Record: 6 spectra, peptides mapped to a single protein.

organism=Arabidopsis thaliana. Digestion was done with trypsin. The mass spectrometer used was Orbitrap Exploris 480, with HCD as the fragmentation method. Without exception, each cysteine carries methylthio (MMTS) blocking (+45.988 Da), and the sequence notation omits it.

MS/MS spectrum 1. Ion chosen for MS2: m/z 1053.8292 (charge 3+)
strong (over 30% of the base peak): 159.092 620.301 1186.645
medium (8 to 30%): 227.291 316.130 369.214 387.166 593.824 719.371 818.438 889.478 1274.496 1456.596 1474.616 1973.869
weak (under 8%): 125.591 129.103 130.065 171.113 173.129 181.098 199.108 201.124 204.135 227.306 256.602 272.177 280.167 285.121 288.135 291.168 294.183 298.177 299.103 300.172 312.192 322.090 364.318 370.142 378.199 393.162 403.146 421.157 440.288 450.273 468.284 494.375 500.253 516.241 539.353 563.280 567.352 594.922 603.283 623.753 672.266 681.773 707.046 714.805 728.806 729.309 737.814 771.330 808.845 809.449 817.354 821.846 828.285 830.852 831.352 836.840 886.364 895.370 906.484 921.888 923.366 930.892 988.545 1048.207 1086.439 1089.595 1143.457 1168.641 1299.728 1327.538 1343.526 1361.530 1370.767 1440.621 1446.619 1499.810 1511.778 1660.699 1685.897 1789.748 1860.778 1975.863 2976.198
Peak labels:
* 204.135 = y2 +GK
* 291.168 = y3 +S
* 378.199 = y4 +S
* 563.280 = y6 +GQ
* 620.301 = y7 +G
* 719.371 = y8 +V
* 818.438 = y9 +V
* 889.478 = y10 +A
* 988.545 = y11 +V
* 1089.595 = y12 +T
* 1186.645 = y13 +P
* 593.824 = y13 2+
* 1299.728 = y14 +L
* 1370.767 = y15 +A
* 1499.810 = y16 +E
* 1685.897 = y17 +W
* 322.090 = b3 +ACT
* 421.157 = b4 +V
* 1086.439 = b11
* 1143.457 = b12 +G
* 1274.496 = b13 +M
* 1361.530 = b14 +S
* 1474.616 = b15 +L
* 737.814 = b15 2+
* 1660.699 = b16 +W
* 830.852 = b16 2+
* 1789.748 = b17 +E
* 895.370 = b17 2+
* 1860.778 = b18 +A
* 930.892 = b18 2+
* 1973.869 = b19 +L
* 129.103 = y1-H2O
* 1168.641 = y13-H2O
* 403.146 = b4-H2O
* 1343.526 = b14-H2O
* 672.266 = b14-H2O 2+
* 1456.596 = b15-H2O
* 728.806 = b15-H2O 2+
* 821.846 = b16-H2O 2+
* 886.364 = b17-H2O 2+
* 921.888 = b18-H2O 2+
* 393.162 = a4
* 1446.619 = a15
* 171.113 = int LG
* 173.129 = int TV-CO
* 181.098 = int PT-H2O
* 199.108 = int PT
* 201.124 = int TV
* 272.177 = int LW-CO
* 280.167 = int PTV-H2O
* 288.135 = int WE-CO
* 294.183 = int LPT-H2O
* 298.177 = int PTV
* 300.172 = int LW
* 312.192 = int LPT
* 316.130 = int WE
* 369.214 = int PTVA
* 387.166 = int WEA
* 468.284 = int PTVAV
* 500.253 = int LWEA
* 567.352 = int PTVAVV
* 159.092 = immonium W
* 729.309 = b15-H2O 2+ isotope
Possible sequences:
- ACTVLGDHGGEGMSLWEALPTVAVVGGQSSGK, probability 0.90

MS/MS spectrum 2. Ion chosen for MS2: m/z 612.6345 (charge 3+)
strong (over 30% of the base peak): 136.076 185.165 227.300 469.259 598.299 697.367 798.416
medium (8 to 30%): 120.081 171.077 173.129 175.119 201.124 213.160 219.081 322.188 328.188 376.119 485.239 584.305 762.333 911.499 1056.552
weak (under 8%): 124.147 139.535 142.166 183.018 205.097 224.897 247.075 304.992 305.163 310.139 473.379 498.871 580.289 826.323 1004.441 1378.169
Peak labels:
* 175.119 = y1 +R
* 322.188 = y2 +F
* 469.259 = y3 +F
* 598.299 = y4 +E
* 697.367 = y5 +V
* 798.416 = y6 +T
* 911.499 = y7 +L
* 213.160 = b2 +LV
* 328.188 = b3 +D
* 762.333 = b7
* 305.163 = y2-NH3
* 580.289 = y4-H2O
* 1056.552 = y8-H2O
* 185.165 = a2
* 173.129 = int TV-CO
* 201.124 = int TV
* 219.081 = int DM-CO
* 247.075 = int DM
* 376.119 = int DME
* 120.081 = immonium F
* 136.076 = immonium Y
Possible sequences:
- LVDMESSYLTVEFFR, probability 0.99

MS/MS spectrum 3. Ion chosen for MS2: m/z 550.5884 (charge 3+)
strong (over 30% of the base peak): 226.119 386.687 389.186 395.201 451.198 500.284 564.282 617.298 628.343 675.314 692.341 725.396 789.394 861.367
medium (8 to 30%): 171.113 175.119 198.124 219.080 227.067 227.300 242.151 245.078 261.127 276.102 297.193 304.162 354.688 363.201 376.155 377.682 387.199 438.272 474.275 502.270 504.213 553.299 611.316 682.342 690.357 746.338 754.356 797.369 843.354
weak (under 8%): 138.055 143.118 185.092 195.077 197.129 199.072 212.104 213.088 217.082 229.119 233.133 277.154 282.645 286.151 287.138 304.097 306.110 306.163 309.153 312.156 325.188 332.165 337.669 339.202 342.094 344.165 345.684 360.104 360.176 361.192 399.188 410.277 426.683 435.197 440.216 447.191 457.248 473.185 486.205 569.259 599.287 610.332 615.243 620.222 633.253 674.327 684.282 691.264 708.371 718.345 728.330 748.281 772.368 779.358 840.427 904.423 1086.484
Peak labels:
* 175.119 = y1 +R
* 304.162 = y2 +E
* 451.198 = y3 +M[Oxidation]
* 564.282 = y4 +L
* 282.645 = y4 2+
* 692.341 = y5 +Q
* 789.394 = y6 +P
* 395.201 = y6 2+
* 904.423 = y7 +D
* 171.113 = b2 +LG
* 242.151 = b3 +A
* 389.186 = b4 +M[Oxidation]
* 502.270 = b5 +L
* 617.298 = b6 +D
* 746.338 = b7 +E
* 861.367 = b8 +D
* 1086.484 = b10 +PQ
* 286.151 = y2-H2O
* 287.138 = y2-NH3
* 387.199 = y3-CH4SO
* 500.284 = y4-CH4SO
* 628.343 = y5-CH4SO
* 674.327 = y5-H2O
* 675.314 = y5-NH3
* 337.669 = y5-H2O 2+
* 725.396 = y6-CH4SO
* 772.368 = y6-NH3
* 363.201 = y6-CH4SO 2+
* 386.687 = y6-NH3 2+
* 840.427 = y7-CH4SO
* 325.188 = b4-CH4SO
* 438.272 = b5-CH4SO
* 553.299 = b6-CH4SO
* 599.287 = b6-H2O
* 682.342 = b7-CH4SO
* 728.330 = b7-H2O
* 797.369 = b8-CH4SO
* 843.354 = b8-H2O
* 143.118 = a2
* 361.192 = a4
* 474.275 = a5
* 718.345 = a7
* 185.092 = int DP-CO
* 198.124 = int PQ-CO
* 213.088 = int DP
* 217.082 = int DE-CO
* 219.080 = int AM[Oxidation]
* 226.119 = int PQ
* 227.067 = int DE-H2O
* 229.119 = int LD
* 233.133 = int M[Oxidation]L-CO
* 245.078 = int DE
* 261.127 = int M[Oxidation]L
* 276.102 = int GAM[Oxidation]
* 332.165 = int AM[Oxidation]L
* 339.202 = int PQL
* 342.094 = int DED-H2O
* 360.104 = int DED
* 376.155 = int M[Oxidation]LD
* 447.191 = int AM[Oxidation]LD
Possible sequences:
- LGAM[Oxidation]LDEDPQLM[Oxidation]ER, probability 0.99

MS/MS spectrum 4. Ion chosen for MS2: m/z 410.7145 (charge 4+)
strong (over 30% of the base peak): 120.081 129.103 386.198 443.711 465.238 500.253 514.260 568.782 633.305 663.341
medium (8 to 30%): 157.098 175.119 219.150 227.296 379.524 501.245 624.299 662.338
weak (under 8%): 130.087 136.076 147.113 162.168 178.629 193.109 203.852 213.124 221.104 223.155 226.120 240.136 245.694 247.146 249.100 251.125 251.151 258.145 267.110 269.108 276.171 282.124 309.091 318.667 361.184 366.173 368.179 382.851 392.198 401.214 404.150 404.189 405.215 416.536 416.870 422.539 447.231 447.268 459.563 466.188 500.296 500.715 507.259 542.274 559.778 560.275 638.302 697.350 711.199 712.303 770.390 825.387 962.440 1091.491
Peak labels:
* 175.119 = y1 +R
* 404.189 = y4 +GGD
* 501.245 = y5 +P
* 251.125 = y5 2+
* 386.198 = y8 2+ +GGR
* 443.711 = y9 2+ +D
* 500.253 = y10 2+ +L
* 568.782 = y11 2+ +H
* 379.524 = y11 3+
* 633.305 = y12 2+ +E
* 422.539 = y12 3+
* 697.350 = y13 2+ +K
* 465.238 = y13 3+
* 514.260 = y14 3+ +F
* 247.146 = b2 +VF
* 559.778 = y11-H2O 2+
* 560.275 = y11-NH3 2+
* 624.299 = y12-H2O 2+
* 219.150 = a2
* 223.155 = int HL-CO
* 240.136 = int KE-H2O
* 249.100 = int EH-H2O
* 251.151 = int HL
* 258.145 = int KE
* 267.110 = int EH
* 276.171 = int FK
* 405.215 = int FKE
* 542.274 = int FKEH
* 120.081 = immonium F
Possible sequences:
- VFKEHLDGGRPGGDR, probability 0.99

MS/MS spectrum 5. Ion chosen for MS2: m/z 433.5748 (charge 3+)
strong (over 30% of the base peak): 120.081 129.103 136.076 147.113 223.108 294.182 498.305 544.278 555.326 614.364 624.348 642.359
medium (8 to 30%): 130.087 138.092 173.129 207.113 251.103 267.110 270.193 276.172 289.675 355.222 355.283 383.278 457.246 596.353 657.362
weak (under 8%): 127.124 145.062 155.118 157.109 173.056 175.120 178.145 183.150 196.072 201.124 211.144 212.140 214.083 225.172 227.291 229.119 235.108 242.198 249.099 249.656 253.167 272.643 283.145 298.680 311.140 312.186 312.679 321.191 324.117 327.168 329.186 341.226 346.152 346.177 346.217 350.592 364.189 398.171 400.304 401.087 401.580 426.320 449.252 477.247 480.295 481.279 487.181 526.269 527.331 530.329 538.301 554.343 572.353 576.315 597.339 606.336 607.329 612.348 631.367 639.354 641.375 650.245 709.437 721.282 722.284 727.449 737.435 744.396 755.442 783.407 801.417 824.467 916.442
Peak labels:
* 147.113 = y1 +K
* 294.182 = y2 +F
* 457.246 = y3 +Y
* 544.278 = y4 +S
* 272.643 = y4 2+
* 657.362 = y5 +I
* 329.186 = y5 2+
* 744.396 = y6 +S
* 801.417 = y7 +G
* 916.442 = y8 +D
* 270.193 = b2 +RL
* 383.278 = b3 +I
* 498.305 = b4 +D
* 249.656 = b4 2+
* 555.326 = b5 +G
* 642.359 = b6 +S
* 755.442 = b7 +I
* 129.103 = y1-H2O
* 130.087 = y1-NH3
* 276.172 = y2-H2O
* 526.269 = y4-H2O
* 639.354 = y5-H2O
* 364.189 = y6-NH3 2+
* 783.407 = y7-H2O
* 253.167 = b2-NH3
* 480.295 = b4-H2O
* 481.279 = b4-NH3
* 538.301 = b5-NH3
* 624.348 = b6-H2O
* 312.679 = b6-H2O 2+
* 737.435 = b7-H2O
* 824.467 = b8-H2O
* 242.198 = a2
* 355.283 = a3
* 527.331 = a5
* 614.364 = a6
* 727.449 = a7
* 145.062 = int GS
* 173.056 = int DG
* 173.129 = int SI-CO
* 201.124 = int SI
* 223.108 = int SY-CO
* 229.119 = int ID
* 251.103 = int SY
* 283.145 = int YF-CO
* 311.140 = int YF
* 398.171 = int SYF
* 120.081 = immonium F
* 136.076 = immonium Y
Possible sequences:
- RLIDGSISYFK, probability 0.99

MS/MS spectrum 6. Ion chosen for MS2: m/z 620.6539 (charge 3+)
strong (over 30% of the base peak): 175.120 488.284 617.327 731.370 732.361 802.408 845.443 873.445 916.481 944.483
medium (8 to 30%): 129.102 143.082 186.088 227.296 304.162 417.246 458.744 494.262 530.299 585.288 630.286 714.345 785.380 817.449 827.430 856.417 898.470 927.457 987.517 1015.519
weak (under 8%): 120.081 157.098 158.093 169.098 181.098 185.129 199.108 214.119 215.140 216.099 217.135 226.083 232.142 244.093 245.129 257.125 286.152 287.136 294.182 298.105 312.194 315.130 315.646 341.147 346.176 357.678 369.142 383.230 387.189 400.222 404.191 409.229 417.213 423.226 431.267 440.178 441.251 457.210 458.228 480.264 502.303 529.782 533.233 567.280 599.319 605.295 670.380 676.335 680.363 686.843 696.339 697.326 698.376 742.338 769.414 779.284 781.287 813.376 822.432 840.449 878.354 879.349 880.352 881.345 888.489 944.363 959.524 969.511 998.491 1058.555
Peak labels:
* 175.120 = y1 +R
* 304.162 = y2 +E
* 417.246 = y3 +L
* 488.284 = y4 +A
* 731.370 = y6 +NE
* 802.408 = y7 +A
* 873.445 = y8 +A
* 944.483 = y9 +A
* 1015.519 = y10 +A
* 245.129 = b2 +FP
* 346.176 = b3 +T
* 530.299 = b5 +LA
* 617.327 = b6 +S
* 732.361 = b7 +D
* 845.443 = b8 +I
* 916.481 = b9 +A
* 987.517 = b10 +A
* 1058.555 = b11 +A
* 158.093 = y1-NH3
* 286.152 = y2-H2O
* 287.136 = y2-NH3
* 400.222 = y3-NH3
* 357.678 = y6-NH3 2+
* 785.380 = y7-NH3
* 856.417 = y8-NH3
* 927.457 = y9-NH3
* 998.491 = y10-NH3
* 441.251 = b4-H2O
* 599.319 = b6-H2O
* 714.345 = b7-H2O
* 827.430 = b8-H2O
* 898.470 = b9-H2O
* 969.511 = b10-H2O
* 217.135 = a2
* 502.303 = a5
* 817.449 = a8
* 888.489 = a9
* 959.524 = a10
* 143.082 = int AA
* 181.098 = int PT-H2O
* 185.129 = int LA
* 186.088 = int AN
* 199.108 = int PT
* 214.119 = int AAA
* 215.140 = int TL
* 216.099 = int NE-CO
* 226.083 = int NE-H2O
* 244.093 = int NE
* 257.125 = int AAN
* 294.182 = int PTL-H2O
* 312.194 = int PTL
* 315.130 = int ANE
* 383.230 = int PTLA
* 387.189 = int LASD
* 585.288 = int PTLASD
* 120.081 = immonium F
Possible sequences:
- FPTLASDIAAAANEALER, probability 0.98

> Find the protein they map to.
Phragmoplastin DRP1C (DRP1C, Q8LF21).

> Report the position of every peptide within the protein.
ACTVLGDHGGEGMSLWEALPTVAVVGGQSSGK (17-48), VFKEHLDGGRPGGDR (346-360), RLIDGSISYFK (410-420), FPTLASDIAAAANEALER (451-468), LVDMESSYLTVEFFR (480-494), LGAMLDEDPQLMER (577-590).

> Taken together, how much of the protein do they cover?
A total of 105 of 614 residues (17%).